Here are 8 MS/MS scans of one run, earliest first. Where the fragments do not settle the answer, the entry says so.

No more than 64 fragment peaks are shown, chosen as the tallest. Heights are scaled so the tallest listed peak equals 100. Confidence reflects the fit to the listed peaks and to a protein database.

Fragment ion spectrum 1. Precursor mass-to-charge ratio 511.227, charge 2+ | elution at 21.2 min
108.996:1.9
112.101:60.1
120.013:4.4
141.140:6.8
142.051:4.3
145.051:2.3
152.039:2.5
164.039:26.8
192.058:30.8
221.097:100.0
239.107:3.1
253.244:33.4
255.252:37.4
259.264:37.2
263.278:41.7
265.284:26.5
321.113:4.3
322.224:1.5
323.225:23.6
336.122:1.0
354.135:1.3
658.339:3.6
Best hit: unknown

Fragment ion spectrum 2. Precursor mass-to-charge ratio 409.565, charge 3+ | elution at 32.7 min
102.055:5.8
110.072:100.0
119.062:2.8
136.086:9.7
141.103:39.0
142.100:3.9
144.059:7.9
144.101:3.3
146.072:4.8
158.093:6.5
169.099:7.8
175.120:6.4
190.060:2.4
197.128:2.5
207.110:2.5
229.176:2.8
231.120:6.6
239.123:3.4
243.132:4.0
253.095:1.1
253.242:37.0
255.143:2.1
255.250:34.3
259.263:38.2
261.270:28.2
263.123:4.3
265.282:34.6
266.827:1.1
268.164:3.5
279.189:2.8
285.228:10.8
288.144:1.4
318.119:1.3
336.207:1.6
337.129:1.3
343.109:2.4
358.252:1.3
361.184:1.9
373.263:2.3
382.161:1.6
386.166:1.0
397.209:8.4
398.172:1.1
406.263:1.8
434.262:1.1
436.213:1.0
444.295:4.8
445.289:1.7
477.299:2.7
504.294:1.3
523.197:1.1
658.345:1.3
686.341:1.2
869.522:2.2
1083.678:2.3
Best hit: (tmtpro)-EDHPAVVR
Match probability: 0.45
Explained peaks:
102.055:5.8 <imm E>
110.072:100.0 <imm H>
119.062:2.8 <?>
136.086:9.7 <?>
141.103:39.0 <?>
142.100:3.9 <?>
144.059:7.9 <?>
144.101:3.3 <?>
146.072:4.8 <?>
158.093:6.5 <y1-NH3>
169.099:7.8 <?>
175.120:6.4 <y1>
190.060:2.4 <?>
197.128:2.5 <?>
207.110:2.5 <?>
229.176:2.8 <?>
231.120:6.6 <?>
239.123:3.4 <?>
243.132:4.0 <?>
253.095:1.1 <?>
253.242:37.0 <?>
255.143:2.1 <?>
255.250:34.3 <?>
259.263:38.2 <?>
261.270:28.2 <?>
263.123:4.3 <?>
265.282:34.6 <?>
266.827:1.1 <?>
268.164:3.5 <?>
279.189:2.8 <?>
285.228:10.8 <?>
288.144:1.4 <?>
318.119:1.3 <?>
336.207:1.6 <?>
337.129:1.3 <?>
343.109:2.4 <?>
358.252:1.3 <?>
361.184:1.9 <?>
373.263:2.3 <y3>
382.161:1.6 <?>
386.166:1.0 <?>
397.209:8.4 <?>
398.172:1.1 <?>
406.263:1.8 <a1>
434.262:1.1 <b1>
436.213:1.0 <?>
444.295:4.8 <y4>
445.289:1.7 <?>
477.299:2.7 <?>
504.294:1.3 <?>
523.197:1.1 <?>
658.345:1.3 <a3>
686.341:1.2 <b3>
869.522:2.2 <?>
1083.678:2.3 <?>

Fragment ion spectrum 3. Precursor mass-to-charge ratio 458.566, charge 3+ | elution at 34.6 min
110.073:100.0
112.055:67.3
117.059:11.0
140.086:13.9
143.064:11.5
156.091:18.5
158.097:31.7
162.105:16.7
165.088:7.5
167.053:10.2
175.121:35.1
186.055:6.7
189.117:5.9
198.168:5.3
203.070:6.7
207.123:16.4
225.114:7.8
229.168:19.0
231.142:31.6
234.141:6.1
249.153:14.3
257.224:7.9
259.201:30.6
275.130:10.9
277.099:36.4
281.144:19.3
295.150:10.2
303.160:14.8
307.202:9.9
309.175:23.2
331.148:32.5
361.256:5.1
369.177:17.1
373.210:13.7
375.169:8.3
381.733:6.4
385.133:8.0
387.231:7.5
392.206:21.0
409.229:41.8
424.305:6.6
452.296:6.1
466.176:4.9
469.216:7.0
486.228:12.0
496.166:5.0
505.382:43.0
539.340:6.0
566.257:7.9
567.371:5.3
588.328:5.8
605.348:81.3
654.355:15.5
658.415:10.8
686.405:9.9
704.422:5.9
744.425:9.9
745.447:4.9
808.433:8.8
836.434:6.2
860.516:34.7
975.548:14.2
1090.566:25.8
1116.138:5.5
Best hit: (ac)-SGPDDVRPVPHR
Match probability: 0.65
Explained peaks:
110.073:100.0 <imm H>
112.055:67.3 <?>
117.059:11.0 <?>
140.086:13.9 <?>
143.064:11.5 <?>
156.091:18.5 <?>
158.097:31.7 <?>
162.105:16.7 <?>
165.088:7.5 <?>
167.053:10.2 <?>
175.121:35.1 <y1>
186.055:6.7 <?>
189.117:5.9 <?>
198.168:5.3 <?>
203.070:6.7 <?>
207.123:16.4 <?>
225.114:7.8 <?>
229.168:19.0 <?>
231.142:31.6 <?>
234.141:6.1 <?>
249.153:14.3 <?>
257.224:7.9 <?>
259.201:30.6 <?>
275.130:10.9 <?>
277.099:36.4 <?>
281.144:19.3 <?>
295.150:10.2 <y2-NH3>
303.160:14.8 <?>
307.202:9.9 <?>
309.175:23.2 <?>
331.148:32.5 <?>
361.256:5.1 <?>
369.177:17.1 <?>
373.210:13.7 <?>
375.169:8.3 <?>
381.733:6.4 <?>
385.133:8.0 <GPDD internal>
387.231:7.5 <?>
392.206:21.0 <y3-NH3>
409.229:41.8 <y3>
424.305:6.6 <?>
452.296:6.1 <VRPV internal>
466.176:4.9 <?>
469.216:7.0 <?>
486.228:12.0 <DDVR internal>
496.166:5.0 <b5-H2O>
505.382:43.0 <?>
539.340:6.0 <?>
566.257:7.9 <?>
567.371:5.3 <?>
588.328:5.8 <y5-NH3>
605.348:81.3 <y5>
654.355:15.5 <?>
658.415:10.8 <?>
686.405:9.9 <?>
704.422:5.9 <?>
744.425:9.9 <y6-NH3>
745.447:4.9 <?>
808.433:8.8 <?>
836.434:6.2 <?>
860.516:34.7 <y7>
975.548:14.2 <y8>
1090.566:25.8 <y9>
1116.138:5.5 <?>

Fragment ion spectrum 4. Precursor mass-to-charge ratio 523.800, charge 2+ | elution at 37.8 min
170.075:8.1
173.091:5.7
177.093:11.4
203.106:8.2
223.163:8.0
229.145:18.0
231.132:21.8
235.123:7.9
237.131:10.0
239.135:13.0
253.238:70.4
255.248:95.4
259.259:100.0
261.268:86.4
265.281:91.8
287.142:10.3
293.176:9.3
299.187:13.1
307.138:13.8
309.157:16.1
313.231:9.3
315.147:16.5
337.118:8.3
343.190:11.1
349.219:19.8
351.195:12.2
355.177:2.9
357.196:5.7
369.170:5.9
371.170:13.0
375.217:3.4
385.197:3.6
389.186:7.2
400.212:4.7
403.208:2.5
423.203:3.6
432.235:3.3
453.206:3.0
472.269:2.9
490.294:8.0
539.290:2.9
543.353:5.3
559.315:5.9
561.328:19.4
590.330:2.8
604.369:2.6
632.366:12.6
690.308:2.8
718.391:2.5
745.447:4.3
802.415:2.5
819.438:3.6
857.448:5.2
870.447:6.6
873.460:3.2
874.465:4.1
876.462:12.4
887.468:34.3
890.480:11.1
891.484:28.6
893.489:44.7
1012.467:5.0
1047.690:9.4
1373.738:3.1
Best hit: unassigned

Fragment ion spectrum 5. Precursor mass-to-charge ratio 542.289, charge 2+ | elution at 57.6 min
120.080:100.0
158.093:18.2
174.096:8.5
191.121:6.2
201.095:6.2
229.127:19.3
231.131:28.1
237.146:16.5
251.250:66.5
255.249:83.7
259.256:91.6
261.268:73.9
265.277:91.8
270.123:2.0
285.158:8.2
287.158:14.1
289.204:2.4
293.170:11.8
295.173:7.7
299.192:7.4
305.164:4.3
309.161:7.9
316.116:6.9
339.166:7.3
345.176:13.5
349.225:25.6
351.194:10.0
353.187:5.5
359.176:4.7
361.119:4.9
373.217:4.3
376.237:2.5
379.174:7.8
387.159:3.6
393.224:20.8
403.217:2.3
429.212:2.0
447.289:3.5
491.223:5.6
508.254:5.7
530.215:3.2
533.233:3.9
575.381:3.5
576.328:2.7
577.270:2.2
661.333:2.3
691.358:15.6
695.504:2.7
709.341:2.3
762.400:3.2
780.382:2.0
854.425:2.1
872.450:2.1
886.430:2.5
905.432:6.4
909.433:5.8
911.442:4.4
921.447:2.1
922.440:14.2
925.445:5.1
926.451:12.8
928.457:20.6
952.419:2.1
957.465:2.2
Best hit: (tmtpro)-AAEDAFR
Match probability: 0.50
Explained peaks:
120.080:100.0 <imm F>
158.093:18.2 <y1-NH3>
174.096:8.5 <?>
191.121:6.2 <?>
201.095:6.2 <?>
229.127:19.3 <?>
231.131:28.1 <?>
237.146:16.5 <?>
251.250:66.5 <?>
255.249:83.7 <?>
259.256:91.6 <?>
261.268:73.9 <?>
265.277:91.8 <?>
270.123:2.0 <?>
285.158:8.2 <?>
287.158:14.1 <?>
289.204:2.4 <?>
293.170:11.8 <?>
295.173:7.7 <?>
299.192:7.4 <?>
305.164:4.3 <y2-NH3>
309.161:7.9 <?>
316.116:6.9 <?>
339.166:7.3 <?>
345.176:13.5 <?>
349.225:25.6 <?>
351.194:10.0 <?>
353.187:5.5 <?>
359.176:4.7 <?>
361.119:4.9 <?>
373.217:4.3 <?>
376.237:2.5 <?>
379.174:7.8 <?>
387.159:3.6 <?>
393.224:20.8 <y3>
403.217:2.3 <?>
429.212:2.0 <?>
447.289:3.5 <b2>
491.223:5.6 <y4-NH3>
508.254:5.7 <y4>
530.215:3.2 <?>
533.233:3.9 <?>
575.381:3.5 <?>
576.328:2.7 <b3>
577.270:2.2 <?>
661.333:2.3 <?>
691.358:15.6 <b4>
695.504:2.7 <?>
709.341:2.3 <?>
762.400:3.2 <b5>
780.382:2.0 <?>
854.425:2.1 <?>
872.450:2.1 <?>
886.430:2.5 <?>
905.432:6.4 <?>
909.433:5.8 <?>
911.442:4.4 <?>
921.447:2.1 <?>
922.440:14.2 <?>
925.445:5.1 <?>
926.451:12.8 <?>
928.457:20.6 <?>
952.419:2.1 <?>
957.465:2.2 <?>

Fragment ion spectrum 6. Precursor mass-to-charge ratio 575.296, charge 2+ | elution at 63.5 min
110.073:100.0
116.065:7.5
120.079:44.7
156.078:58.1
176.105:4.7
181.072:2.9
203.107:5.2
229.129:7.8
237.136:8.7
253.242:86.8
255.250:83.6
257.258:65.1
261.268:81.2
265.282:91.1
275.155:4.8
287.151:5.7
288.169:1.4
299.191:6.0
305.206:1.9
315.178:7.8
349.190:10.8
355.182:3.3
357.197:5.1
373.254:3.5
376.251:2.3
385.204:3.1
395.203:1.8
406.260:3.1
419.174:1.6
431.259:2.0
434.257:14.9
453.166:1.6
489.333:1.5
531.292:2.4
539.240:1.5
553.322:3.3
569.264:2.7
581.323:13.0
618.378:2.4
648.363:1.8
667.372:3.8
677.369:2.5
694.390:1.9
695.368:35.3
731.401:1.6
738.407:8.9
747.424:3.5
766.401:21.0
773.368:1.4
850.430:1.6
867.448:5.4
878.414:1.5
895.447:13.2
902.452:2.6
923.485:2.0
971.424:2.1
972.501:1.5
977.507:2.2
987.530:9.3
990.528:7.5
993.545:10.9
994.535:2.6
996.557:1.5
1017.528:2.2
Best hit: unassigned

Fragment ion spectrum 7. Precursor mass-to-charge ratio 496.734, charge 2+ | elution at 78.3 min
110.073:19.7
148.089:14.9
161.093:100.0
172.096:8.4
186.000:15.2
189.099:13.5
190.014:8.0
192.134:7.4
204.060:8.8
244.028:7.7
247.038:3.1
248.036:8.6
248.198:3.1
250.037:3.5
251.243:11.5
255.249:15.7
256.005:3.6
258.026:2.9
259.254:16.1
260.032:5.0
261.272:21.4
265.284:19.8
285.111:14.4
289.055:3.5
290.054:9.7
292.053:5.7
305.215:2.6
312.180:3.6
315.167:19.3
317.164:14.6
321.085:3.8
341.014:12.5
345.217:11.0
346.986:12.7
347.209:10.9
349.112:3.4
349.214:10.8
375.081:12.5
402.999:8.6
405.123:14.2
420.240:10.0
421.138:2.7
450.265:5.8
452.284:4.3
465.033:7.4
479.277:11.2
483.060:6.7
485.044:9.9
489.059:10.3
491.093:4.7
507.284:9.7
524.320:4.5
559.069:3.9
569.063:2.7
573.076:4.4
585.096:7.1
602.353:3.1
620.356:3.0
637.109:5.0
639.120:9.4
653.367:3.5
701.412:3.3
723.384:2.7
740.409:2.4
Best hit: no reliable match

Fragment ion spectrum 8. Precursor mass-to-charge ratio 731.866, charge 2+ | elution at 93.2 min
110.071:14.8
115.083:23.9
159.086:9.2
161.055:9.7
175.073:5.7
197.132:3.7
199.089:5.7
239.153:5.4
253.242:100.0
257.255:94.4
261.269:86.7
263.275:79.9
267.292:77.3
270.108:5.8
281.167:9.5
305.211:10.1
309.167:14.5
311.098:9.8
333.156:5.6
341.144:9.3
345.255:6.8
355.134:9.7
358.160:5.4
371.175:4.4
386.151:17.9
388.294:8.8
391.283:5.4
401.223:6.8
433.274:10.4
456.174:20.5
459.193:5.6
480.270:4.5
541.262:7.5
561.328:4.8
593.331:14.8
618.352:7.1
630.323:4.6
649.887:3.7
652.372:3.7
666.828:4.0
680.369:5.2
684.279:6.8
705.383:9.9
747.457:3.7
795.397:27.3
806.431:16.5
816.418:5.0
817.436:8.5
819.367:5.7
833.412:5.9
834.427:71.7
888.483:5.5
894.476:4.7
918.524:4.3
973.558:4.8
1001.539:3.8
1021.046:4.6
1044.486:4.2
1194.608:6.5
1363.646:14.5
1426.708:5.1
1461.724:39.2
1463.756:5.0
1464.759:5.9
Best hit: unidentified

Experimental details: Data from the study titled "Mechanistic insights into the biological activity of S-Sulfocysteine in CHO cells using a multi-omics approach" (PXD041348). The sample was prepared from Cricetulus griseus. Experimental condition: run type: fraction series; strain: CHO-K1 GS; material: cells; extract: tryptic peptides, high pH reversed-phase fraction; fraction: fraction 1. The proteins underwent trypsin digestion. Instrument of acquisition: timsTOF Pro.